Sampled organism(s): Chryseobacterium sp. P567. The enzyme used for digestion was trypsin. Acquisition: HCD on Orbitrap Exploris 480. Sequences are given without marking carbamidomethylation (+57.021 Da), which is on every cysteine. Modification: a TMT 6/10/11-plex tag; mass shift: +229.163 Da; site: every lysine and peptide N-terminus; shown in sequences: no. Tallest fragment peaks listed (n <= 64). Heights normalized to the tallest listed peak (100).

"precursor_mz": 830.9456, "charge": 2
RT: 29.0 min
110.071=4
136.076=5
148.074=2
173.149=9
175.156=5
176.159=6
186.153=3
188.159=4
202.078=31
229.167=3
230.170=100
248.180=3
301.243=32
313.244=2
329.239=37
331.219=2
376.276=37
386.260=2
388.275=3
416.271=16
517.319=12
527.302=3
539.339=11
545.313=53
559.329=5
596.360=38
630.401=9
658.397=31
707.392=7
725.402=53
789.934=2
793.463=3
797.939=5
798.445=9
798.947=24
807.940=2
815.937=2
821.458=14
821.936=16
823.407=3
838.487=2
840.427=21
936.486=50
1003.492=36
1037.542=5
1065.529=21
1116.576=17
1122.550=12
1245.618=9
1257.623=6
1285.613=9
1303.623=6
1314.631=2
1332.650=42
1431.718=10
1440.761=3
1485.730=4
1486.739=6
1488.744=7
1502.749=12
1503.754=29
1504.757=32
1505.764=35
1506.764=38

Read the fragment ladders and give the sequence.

The neutral mass of the precursor (m/z 830.9456, 2+) is 1659.877 Da.

The y series goes from the C-terminus, and its starting value is water plus a proton (19.018):
y1 376.276: +357.258 = K(+229.16)
y2 539.339: +163.063 = Y
y3 596.360: +57.021 = G
y4 725.402: +129.042 = E
y5 840.427: +115.025 = D
y6 1003.492: +163.065 = Y
y7 1116.576: +113.084 = L/I
y8 1245.618: +129.042 = E
y9 1332.650: +87.032 = S
Last y -> MH+ (whole peptide): 328.23 = V with the terminal +229.16

The b series is read from the N-terminus and starts from a proton (1.007):
b1 329.239: +328.232 = V with the terminal +229.16
b2 416.271: +87.032 = S
b3 545.313: +129.042 = E
b4 658.397: +113.084 = L/I
b5 821.458: +163.061 = Y
b6 936.486: +115.028 = D
b7 1065.529: +129.043 = E
b8 1122.550: +57.021 = G
b9 1285.613: +163.063 = Y
From the last b ion to the whole peptide (MH+ - H2O): 357.26 = K(+229.16)

Peptide matched to the spectrum: VSEIYDEGYK, computed mass 1659.876 Da. Caveat: nothing in these steps tells L from I.

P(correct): 99%
Assigned peaks:
136.076 immonium Y
230.170 whole tag
301.243 a1
329.239 b1
376.276 y1
388.275 a2
416.271 b2
517.319 a3
527.302 b3-H2O
539.339 y2
545.313 b3
596.360 y3
630.401 a4
658.397 b4
707.392 y4-H2O
725.402 y4
793.463 a5
821.458 b5
821.936 precursor-H2O²⁺
823.407 y5-NH3
840.427 y5
936.486 b6
1003.492 y6
1065.529 b7
1116.576 y7
1122.550 b8
1245.618 y8
1257.623 a9
1285.613 b9
1314.631 y9-H2O
1332.650 y9